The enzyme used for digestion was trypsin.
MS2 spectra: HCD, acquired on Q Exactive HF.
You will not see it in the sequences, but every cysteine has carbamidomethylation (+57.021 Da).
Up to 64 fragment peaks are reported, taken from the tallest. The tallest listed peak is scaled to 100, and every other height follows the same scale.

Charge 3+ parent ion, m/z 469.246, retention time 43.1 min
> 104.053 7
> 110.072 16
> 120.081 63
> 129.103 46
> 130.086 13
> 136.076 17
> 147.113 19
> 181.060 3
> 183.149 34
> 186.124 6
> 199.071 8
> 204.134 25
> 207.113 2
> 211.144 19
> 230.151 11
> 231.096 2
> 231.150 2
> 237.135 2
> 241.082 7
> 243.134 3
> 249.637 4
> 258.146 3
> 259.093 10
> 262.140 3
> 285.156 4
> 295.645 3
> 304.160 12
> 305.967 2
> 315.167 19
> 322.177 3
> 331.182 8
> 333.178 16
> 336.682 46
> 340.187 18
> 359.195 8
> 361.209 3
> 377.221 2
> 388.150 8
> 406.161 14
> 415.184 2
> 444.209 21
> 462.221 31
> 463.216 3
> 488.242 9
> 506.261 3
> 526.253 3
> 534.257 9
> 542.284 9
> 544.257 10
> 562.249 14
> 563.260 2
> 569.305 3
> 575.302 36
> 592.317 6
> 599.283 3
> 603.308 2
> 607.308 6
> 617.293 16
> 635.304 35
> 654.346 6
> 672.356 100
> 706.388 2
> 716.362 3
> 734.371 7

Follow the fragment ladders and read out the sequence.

In neutral form, the 3+ precursor at m/z 469.246 has a mass of 1404.716 Da.

The y series goes from the C-terminus, and its starting value is water plus a proton (19.018):
y1 147.113: +128.095 = K
y2 204.134: +57.021 = G
y3 333.178: +129.044 = E
y4 462.221: +129.043 = E
y5 575.302: +113.081 = L/I
y6 672.356: +97.054 = P
From the last y ion to the intact peptide (MH+): 733.37 = an unassigned stretch

b series (read from the N-terminus; start 1.007, a proton):
b2 230.151: +229.144 = a mass that would fit K + T
b3 359.195: +129.044 = E
b5 635.304: +276.109 = a mass that would fit E + F
b6 734.371: +99.067 = V

The steps fix [229.144]E[276.109]VPLEEGK, where a mass stands for residues that they leave open. Mass does not tell L from I, so L stands for either.

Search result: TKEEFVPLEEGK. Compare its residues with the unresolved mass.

229.144 = TK (calculated 229.143)
276.109 = EF (calculated 276.111)
Its calculated mass is 1404.714 Da, and the precursor gives 1404.716.

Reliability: very strong, 99%
Marked peaks: y6 672.36, Imm-F 120.08, y6++ 336.68, y1-H2O 129.10, y5 575.30, b5 635.30, int. PL-CO 183.15, y4 462.22, y2 204.13, y4-H2O 444.21, y1 147.11, y3-H2O 315.17, int. PL 211.14, int. PLE 340.19, b5-H2O 617.29, y3 333.18, int. EEF 406.16, y1-NH3 130.09, b2 230.15, int. EE 259.09, int. KEEF 534.26, int. EEF-H2O 388.15, b3 359.20, int. EE-H2O 241.08, b6 734.37, y6-H2O 654.35, y2-H2O 186.12, a5 607.31, int. LE 243.13, int. KE 258.15, int. PLEEG 526.25, int. PLE-H2O 322.18, b6-H2O 716.36, int. EE-CO 231.10